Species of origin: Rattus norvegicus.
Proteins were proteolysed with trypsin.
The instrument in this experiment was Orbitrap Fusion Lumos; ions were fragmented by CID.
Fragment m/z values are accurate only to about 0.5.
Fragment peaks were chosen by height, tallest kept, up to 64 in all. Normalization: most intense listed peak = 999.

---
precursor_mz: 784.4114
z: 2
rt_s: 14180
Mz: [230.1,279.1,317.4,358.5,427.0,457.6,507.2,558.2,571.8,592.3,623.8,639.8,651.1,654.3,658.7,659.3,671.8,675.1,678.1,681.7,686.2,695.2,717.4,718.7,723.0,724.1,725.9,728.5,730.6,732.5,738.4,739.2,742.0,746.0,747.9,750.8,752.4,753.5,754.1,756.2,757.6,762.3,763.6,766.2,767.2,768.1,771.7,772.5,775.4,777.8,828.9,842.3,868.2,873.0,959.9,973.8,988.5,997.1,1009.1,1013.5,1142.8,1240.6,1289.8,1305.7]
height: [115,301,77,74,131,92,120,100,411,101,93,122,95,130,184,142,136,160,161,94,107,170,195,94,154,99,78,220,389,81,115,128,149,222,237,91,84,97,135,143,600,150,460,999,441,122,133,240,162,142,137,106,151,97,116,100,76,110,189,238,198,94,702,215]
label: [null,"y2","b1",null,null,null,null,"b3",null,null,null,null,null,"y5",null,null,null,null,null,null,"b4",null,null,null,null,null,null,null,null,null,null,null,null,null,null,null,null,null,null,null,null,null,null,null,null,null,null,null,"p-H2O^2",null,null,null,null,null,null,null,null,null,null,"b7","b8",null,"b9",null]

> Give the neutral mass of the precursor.
1566.808 Da = 2 × (m/z − 1.00728).

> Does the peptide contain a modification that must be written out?
Yes, it has a TMT 6/10/11-plex tag on the N-terminus.

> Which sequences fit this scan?
[+229.1629]-SQLQDLVEFPY 99%

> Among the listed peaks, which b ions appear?
b1, b3, b4, b7, b8 and b9.

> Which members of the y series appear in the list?
y2 and y5.

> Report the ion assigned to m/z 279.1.
The peak at m/z 279.1 is y2: the last 2 residues (PY), charge 1+.

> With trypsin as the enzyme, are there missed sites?
Count: 0.